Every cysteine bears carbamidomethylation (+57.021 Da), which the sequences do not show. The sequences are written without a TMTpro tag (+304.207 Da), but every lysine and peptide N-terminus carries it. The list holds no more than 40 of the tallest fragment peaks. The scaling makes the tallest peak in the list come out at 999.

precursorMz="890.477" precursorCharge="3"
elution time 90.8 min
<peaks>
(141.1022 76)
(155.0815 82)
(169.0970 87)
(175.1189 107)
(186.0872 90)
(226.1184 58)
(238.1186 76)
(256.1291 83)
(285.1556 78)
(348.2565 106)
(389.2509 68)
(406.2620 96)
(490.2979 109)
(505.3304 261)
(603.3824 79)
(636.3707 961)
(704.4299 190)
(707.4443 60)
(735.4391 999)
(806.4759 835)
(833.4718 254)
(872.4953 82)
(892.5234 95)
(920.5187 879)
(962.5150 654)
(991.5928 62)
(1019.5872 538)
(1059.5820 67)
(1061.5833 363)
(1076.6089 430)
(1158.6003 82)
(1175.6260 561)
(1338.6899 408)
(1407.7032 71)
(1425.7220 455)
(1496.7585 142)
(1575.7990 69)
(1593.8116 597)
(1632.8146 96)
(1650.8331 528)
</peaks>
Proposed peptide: TVMVANVGPASYNVEETLTTLR [confident]
Modified residues: only the fixed ones
Chemical formula: C110[13C]7H194N28[15N]2O38S
Calculated mass: 2668.4067 Da
Share of listed intensity explained: 98%
Bond coverage: 20 of 21
Protein match: Kinesin-like protein (Kif3b, A0ABK0LAF7)
Organism: Rattus norvegicus
Matched peaks:
141.1022: int(PA-CO)
155.0815: int(GP)
169.0970: int(PA)
175.1189: y1
186.0872: int(AN)
226.1184: int(GPA)
238.1186: int(PAS-H2O)
256.1291: int(PAS)
285.1556: int(VAN)
389.2509: y3
406.2620: b1
490.2979: y4
505.3304: b2
603.3824: y5
636.3707: b3
704.4299: y6
707.4443: a4
735.4391: b4
806.4759: b5
833.4718: y7
892.5234: a6
920.5187: b6
962.5150: y8
991.5928: a7
1019.5872: b7
1059.5820: b8-NH3
1061.5833: y9
1076.6089: b8
1158.6003: y10-NH3
1175.6260: y10
1338.6899: y11
1407.7032: y12-H2O
1425.7220: y12
1496.7585: y13
1575.7990: y14-H2O
1593.8116: y14
1632.8146: y15-H2O
1650.8331: y15

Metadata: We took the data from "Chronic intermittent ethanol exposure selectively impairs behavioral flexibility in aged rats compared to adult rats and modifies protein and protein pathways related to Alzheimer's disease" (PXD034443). Species: Rattus norvegicus. Experimental condition: material: hippocampus; time: aged (70 weeks old at start); tmt mix: ethanol gavage and water gavage rats; fraction: 4. Cleavage enzyme: trypsin. Acquired on Q Exactive HF.